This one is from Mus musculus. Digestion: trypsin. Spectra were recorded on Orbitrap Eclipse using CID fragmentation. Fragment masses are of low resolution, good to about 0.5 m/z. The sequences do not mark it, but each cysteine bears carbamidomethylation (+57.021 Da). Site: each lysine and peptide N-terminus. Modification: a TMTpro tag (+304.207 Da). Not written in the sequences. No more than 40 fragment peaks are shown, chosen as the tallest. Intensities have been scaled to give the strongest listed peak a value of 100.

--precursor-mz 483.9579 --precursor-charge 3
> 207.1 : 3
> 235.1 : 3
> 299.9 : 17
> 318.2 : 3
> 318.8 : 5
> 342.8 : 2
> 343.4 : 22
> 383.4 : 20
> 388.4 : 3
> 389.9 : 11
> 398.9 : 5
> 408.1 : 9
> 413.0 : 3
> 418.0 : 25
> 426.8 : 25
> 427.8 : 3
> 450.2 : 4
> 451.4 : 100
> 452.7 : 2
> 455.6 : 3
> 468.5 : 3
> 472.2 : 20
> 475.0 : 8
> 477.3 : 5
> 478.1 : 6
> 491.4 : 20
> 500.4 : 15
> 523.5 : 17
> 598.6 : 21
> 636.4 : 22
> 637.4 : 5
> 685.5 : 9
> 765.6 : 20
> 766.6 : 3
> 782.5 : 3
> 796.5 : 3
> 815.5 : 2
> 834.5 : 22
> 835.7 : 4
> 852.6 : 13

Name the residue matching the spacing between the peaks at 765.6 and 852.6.
A difference of 87.0 is observed; it matches serine (S), residue mass 87.0.

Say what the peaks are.
  451.4 y1
  418.0 b5-H2O++
  426.8 b5++
  636.4 b3
  834.5 b5-H2O
  343.4 y3++
  598.6 y2
  491.4 b6-H2O++
  765.6 b4
  383.4 b4++
  299.9 y2++
  523.5 b2
  500.4 b6++
  852.6 b5
  685.5 y3
  408.1 y4++
  637.4 b3 iso1
  835.7 b5-H2O iso1
  766.6 b4 iso1

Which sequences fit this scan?
AFLESFK (99%)

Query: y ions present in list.
y1, y2, y3 and y4.

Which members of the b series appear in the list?
b2, b3, b4, b5 and b6.

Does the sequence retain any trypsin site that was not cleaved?
No missed cleavages.